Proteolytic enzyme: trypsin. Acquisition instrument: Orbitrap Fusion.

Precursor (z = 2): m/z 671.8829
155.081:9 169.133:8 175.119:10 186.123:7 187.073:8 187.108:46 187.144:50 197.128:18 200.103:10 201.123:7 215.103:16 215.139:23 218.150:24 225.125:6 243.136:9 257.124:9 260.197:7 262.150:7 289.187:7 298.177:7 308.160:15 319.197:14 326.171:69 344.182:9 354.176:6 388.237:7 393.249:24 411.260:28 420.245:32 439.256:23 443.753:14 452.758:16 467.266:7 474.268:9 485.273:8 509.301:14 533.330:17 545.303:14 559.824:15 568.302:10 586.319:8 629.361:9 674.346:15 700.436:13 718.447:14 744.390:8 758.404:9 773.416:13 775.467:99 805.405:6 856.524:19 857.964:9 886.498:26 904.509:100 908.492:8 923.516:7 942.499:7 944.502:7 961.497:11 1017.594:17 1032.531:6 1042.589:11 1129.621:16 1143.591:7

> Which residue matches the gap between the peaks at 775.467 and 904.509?
The match is glutamate (E): gap 129.042, residue mass 129.043.

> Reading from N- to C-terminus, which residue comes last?
Lysine, K.

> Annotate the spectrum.
904.509 = y9, 775.467 = y8, 326.171 = b3, 187.144 = int IT-CO, 420.245 = y4, 411.260 = a4, 886.498 = y9-H2O, 218.150 = y2, 215.139 = int IT, 439.256 = b4, 197.128 = a2, 533.330 = y5, 1017.594 = y10, 452.758 = y9^2, 559.824 = y11^2, 308.160 = b3-H2O, 319.197 = y3, 443.753 = y9-H2O^2, 718.447 = y7, 509.301 = y10^2, 700.436 = y7-H2O, 568.302 = b5, 344.182 = int TIE, 243.136 = int IE, 187.073 = int EG, 298.177 = a3, 923.516 = b9, 186.123 = int GK, 201.123 = y2-NH3, 388.237 = y8^2, 225.125 = b2

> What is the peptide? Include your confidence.
[-17.0265]-QITIEGGKITTAK, firm, 99%

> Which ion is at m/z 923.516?
The ion at m/z 923.516 is b9, corresponding to the first 9 residues (QITIEGGKI), charge 1+.

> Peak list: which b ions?
b2, b3, b4, b5 and b9.

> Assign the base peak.
m/z: 904.509 | Ion: y9 | Description: the last 9 residues (EGGKITTAK), charge 1+